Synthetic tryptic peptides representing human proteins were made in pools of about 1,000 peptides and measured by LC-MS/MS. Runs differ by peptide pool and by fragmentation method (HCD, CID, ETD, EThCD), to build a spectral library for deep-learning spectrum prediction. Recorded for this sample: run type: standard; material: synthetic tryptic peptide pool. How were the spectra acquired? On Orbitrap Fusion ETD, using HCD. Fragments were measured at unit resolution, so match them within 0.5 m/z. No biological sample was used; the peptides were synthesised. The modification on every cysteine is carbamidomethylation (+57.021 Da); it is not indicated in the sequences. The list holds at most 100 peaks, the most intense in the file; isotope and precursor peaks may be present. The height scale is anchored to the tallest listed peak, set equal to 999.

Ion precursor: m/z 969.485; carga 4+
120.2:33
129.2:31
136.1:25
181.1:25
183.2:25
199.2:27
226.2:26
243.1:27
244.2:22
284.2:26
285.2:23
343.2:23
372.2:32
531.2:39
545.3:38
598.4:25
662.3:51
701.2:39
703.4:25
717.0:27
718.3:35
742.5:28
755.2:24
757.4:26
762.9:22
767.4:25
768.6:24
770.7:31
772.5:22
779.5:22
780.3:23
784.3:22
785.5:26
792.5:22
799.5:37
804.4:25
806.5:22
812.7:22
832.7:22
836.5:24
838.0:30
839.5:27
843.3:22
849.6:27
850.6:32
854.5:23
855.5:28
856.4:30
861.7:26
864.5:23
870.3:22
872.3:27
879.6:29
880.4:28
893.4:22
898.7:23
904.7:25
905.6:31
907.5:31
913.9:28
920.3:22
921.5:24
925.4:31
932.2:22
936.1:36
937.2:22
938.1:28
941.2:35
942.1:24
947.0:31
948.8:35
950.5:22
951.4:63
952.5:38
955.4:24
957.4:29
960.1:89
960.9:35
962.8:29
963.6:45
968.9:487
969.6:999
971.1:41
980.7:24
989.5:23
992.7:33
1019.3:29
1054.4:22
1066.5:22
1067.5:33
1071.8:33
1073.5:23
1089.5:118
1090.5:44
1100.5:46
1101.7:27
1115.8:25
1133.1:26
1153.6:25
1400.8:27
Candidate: AGGVM[Oxidation]VMPEGADTVSRPSPDYPMLPTIPLSAFSDPKK
Estimated confidence: 65%
Also possible: AGGVMVM[Oxidation]PEGADTVSRPSPDYPMLPTIPLSAFSDPKK (20%); AGGVMVMPEGADTVSRPSPDYPM[Oxidation]LPTIPLSAFSDPKK (5%)
Too few site-determining ions to place the modification firmly.
Peak assignments (top candidate): y3 = 372.2, y7 = 792.5, y10 = 1089.5, y10 2+ = 545.3, y13 = 1400.8, y14 2+ = 757.4, b6 = 531.2, b7 = 662.3, b17 2+ = 836.5, b21 2+ = 1067.5, b9-H2O = 870.3, immonium Y = 136.1, y10 13C = 1090.5